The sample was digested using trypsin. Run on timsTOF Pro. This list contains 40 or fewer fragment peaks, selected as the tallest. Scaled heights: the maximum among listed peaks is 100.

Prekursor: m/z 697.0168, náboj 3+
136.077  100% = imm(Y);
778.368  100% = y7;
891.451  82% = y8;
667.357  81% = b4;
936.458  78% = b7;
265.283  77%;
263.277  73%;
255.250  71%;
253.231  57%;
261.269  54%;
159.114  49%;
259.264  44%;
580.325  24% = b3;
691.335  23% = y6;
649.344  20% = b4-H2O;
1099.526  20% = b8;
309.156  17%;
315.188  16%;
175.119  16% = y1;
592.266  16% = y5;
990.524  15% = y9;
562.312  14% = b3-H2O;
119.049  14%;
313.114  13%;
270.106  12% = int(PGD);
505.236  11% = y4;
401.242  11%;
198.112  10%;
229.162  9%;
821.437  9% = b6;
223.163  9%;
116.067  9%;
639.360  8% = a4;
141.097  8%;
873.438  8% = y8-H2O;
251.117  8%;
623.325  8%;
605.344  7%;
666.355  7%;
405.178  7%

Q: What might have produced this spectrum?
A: [+304.2071]-SSTSPGDYVLSVSENSR
P(correct): 0.99

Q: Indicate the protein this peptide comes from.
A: Adapter molecule crk (I79_014183, G3HTF8), residues 63 to 79; it is shared, with other genes numbering 2.

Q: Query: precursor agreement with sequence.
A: The calculated m/z equals 697.0171; accordingly, the error equals -0.5 ppm.

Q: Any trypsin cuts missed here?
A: None were missed.